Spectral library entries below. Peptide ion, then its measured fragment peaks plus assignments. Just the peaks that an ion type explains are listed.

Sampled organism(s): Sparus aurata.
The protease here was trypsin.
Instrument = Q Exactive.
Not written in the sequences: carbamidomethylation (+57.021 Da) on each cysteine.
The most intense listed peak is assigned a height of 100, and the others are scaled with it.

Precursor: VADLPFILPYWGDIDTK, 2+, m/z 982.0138
143.117: 9% = a_2
171.112: 24% = b_2
245.127: 48% = int(PF)
248.160: 9% = y_2
286.139: 100% = b_3
358.212: 45% = int(LPF)
371.228: 10% = a_4
399.224: 11% = b_4
471.295: 10% = int(LPFI)
476.271: 9% = y_4
591.299: 11% = y_5
619.252: 17% = int(PYWGD)
643.343: 12% = b_6
648.318: 14% = y_6
834.397: 21% = y_7
1094.512: 86% = y_9
1207.599: 38% = y_10
1320.681: 20% = y_11
1467.735: 10% = y_12
1564.799: 26% = y_13
1565.800: 32% = y_13 isotope
How sure: confident, 99%

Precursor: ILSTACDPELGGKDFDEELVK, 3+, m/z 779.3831
199.107: 11% = int(PE-CO)
199.180: 100% = a_2
227.102: 21% = int(PE)
227.174: 56% = b_2
242.113: 25% = int(STA-H2O)
246.180: 17% = y_2
260.123: 9% = int(STA)
276.064: 12% = int(CD)
340.185: 16% = int(PEL)
347.101: 20% = int(ACD)
359.264: 14% = y_3
488.306: 9% = y_4
617.350: 21% = y_5
675.350: 15% = y_12^2+
788.395: 34% = y_14^2+
925.929: 13% = y_16^2+
994.469: 19% = y_8
1179.588: 17% = y_10
1236.606: 39% = y_11
1349.681: 12% = y_12
1350.696: 16% = y_12 isotope
1575.778: 25% = y_14
1576.789: 35% = y_14 isotope
How sure: confident, 99%

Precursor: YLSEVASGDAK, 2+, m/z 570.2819
84.045: 5% = E-H2O immonium
84.081: 17% = K-NH3 immonium
86.097: 35% = L/I immonium
102.055: 4% = E immonium
129.102: 18% = y_1-H2O
130.086: 11% = y_1-NH3
136.075: 100% = Y immonium
147.112: 19% = y_1
189.086: 4% = int(SE-CO)
201.122: 11% = y_2-NH3
217.081: 10% = int(SE)
218.149: 14% = y_2
249.159: 79% = a_2
266.124: 5% = y_6-NH3^2+
277.154: 19% = b_2
316.149: 7% = y_3-NH3
331.123: 4% = int(ASGD)
390.195: 4% = y_4
477.228: 14% = y_5
548.265: 20% = y_6
647.333: 14% = y_7
776.373: 6% = y_8
863.406: 50% = y_9
976.491: 4% = y_10
How sure: confident, 99%